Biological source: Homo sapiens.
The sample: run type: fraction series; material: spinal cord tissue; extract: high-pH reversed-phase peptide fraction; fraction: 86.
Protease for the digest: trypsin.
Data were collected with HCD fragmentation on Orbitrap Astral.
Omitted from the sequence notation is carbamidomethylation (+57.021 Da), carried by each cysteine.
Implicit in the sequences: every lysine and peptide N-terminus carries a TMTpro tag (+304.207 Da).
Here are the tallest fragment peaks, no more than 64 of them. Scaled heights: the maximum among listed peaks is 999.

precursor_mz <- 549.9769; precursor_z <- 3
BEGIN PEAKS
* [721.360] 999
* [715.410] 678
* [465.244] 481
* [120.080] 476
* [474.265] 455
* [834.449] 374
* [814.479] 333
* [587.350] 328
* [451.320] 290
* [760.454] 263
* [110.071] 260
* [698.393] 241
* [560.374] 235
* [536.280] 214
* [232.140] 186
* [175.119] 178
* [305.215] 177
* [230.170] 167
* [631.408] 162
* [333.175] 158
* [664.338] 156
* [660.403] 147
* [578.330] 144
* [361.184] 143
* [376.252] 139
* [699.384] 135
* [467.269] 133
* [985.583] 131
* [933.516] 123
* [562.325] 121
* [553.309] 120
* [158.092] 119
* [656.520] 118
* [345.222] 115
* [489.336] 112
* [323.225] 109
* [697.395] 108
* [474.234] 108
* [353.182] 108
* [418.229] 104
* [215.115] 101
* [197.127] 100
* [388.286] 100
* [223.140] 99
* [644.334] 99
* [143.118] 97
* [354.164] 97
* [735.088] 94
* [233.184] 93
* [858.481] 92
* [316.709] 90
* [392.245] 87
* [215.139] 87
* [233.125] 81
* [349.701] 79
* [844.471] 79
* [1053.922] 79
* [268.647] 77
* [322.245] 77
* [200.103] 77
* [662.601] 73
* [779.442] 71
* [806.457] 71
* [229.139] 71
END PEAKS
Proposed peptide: CAQGLVQLEIGR
Estimated confidence: near certain, 99%
Elemental formula: C64[13C]7H123N19[15N]2O21S | Calculated monoisotopic mass: 1646.9099 Da | Protein match: InaD-like protein (PATJ, Q8NI35) | Species: Homo sapiens
Assigned peaks:
175.12 → y1
232.14 → y2
345.22 → y3
474.27 → y4
587.35 → y5
715.41 → y6
814.48 → y7
465.24 → b1
536.28 → b2
664.34 → b3
721.36 → b4
834.45 → b5
933.52 → b6
158.09 → y1-NH3
215.12 → y2-NH3
697.40 → y6-H2O
200.10 → AQ internal
305.22 → cleaved tag